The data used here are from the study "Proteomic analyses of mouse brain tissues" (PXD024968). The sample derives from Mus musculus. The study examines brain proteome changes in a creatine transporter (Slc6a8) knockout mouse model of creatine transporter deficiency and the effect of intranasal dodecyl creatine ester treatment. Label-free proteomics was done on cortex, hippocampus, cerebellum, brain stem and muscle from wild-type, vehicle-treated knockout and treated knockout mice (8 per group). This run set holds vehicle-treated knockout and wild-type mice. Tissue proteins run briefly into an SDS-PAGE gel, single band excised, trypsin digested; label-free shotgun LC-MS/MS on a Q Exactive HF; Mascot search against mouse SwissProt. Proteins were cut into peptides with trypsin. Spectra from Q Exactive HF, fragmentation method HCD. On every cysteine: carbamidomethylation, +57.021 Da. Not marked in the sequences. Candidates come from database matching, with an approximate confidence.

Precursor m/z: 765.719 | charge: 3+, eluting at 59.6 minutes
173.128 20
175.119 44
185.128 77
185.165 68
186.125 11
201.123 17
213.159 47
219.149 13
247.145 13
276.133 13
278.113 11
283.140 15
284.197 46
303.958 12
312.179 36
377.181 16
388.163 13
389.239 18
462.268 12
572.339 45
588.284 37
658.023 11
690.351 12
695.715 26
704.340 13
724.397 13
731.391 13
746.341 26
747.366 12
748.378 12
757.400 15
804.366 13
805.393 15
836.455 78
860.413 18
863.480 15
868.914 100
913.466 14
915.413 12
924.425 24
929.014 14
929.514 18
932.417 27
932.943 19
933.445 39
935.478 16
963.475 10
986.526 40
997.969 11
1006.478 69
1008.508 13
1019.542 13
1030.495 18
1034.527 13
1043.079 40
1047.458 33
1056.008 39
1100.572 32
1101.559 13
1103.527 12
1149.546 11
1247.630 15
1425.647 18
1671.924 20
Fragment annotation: y1+ +R at 175.119 | y2+ +H at 312.179 | y4+ +FE at 588.284 | y6+ +TD at 804.366 | y7+ +Q at 932.417 | y8+ +D at 1047.458 | y14++ at 868.914 | y15++ +Q at 932.943 | y16++ +F at 1006.478 | y17++ +V at 1056.008 | y17+++ at 704.340 | b2+ +AL at 185.128 | b3+ +V at 284.197 | y14-NH3++ at 860.413 | y15-NH3++ at 924.425 | y16-NH3++ at 997.969 | y15++ M+1 at 933.445
Best hit: ALVFQPVTELKDQTDFEHR + a sodium ion in place of a proton (+21.982 Da) (site open)
Reliability: good, 90%
Source protein: ATP-dependent 6-phosphofructokinase, muscle type (Pfkm, P47857); Position in protein: 717-735; Precursor neutral mass: 2294.135 Da